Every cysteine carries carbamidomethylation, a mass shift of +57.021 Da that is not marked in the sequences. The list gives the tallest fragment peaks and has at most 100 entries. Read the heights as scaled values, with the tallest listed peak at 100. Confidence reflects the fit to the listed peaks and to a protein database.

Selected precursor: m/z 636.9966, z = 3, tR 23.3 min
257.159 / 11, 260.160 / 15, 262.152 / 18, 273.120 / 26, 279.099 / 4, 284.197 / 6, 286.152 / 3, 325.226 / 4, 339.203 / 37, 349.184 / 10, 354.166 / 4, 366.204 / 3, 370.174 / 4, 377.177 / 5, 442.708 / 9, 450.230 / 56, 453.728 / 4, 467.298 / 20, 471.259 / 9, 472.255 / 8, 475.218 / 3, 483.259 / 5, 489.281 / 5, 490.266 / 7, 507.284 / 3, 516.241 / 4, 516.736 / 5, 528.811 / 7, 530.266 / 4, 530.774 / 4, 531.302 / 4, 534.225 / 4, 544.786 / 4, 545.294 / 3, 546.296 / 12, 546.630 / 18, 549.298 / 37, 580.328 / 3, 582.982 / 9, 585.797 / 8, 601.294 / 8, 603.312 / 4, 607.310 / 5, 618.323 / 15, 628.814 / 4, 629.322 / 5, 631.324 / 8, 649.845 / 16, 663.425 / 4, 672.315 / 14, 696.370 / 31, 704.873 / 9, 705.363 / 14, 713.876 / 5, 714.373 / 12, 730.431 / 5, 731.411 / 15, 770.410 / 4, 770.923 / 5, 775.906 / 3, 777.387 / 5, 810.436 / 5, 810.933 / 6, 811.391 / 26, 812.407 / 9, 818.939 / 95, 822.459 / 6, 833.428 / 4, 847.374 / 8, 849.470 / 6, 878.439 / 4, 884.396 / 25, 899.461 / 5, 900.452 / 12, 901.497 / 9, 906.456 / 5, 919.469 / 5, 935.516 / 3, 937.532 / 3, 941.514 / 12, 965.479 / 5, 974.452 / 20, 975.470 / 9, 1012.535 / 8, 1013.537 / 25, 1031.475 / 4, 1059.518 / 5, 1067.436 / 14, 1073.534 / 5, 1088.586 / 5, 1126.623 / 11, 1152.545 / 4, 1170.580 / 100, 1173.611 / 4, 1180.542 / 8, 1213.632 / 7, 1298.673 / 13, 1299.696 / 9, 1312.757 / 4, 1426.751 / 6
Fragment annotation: y2 +SR 262.15, y3 +S 349.18, y4 +T 450.23, y5 +V 549.30, y6 +F 696.37, y7 +D 811.39, y8 +Y 974.45, y9 +V 1073.53, y10 +P 1170.58, y10^2 585.80, y11 +K 1298.67, y11^2 649.85, y12 +Q 1426.75, y12^2 713.88, y13^2 +I 770.41, y14^2 +P 818.94, y14^3 546.30, b3 +SGQ 273.12, b4 +P 370.17, b5 +I 483.26, b9 935.52, b11 +YD 1213.63, b11^2 607.31, y12-H2O^2 704.87, y12-NH3^2 705.36, y14-NH3^2 810.44, p-NH3^3 631.32, int. QK 257.16, int. YD 279.10, int. KPV 325.23, int. QPI 339.20, int. PIQK 467.30, int. PVYD 475.22, int. PIQKPV 663.43, y14^3 isotope 546.63, y14-NH3^2 isotope 810.93
Peptide call: SGQPIQKPVYDFVTSSR
Assignment confidence: very strong
Other possibilities: n/a
Modifications: none | Precursor mass error: -3.2 ppm | Cleavages seen: 13 of 16 | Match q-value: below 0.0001 | Protein match: Uridine kinase (udk, Q1D4T9) | Location: 78-94 | Observed mass: 1907.968 Da

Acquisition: Sample source (organism): Myxococcus xanthus DK 1622. Digested with trypsin. Instrument: Orbitrap Exploris 480; fragmentation: HCD.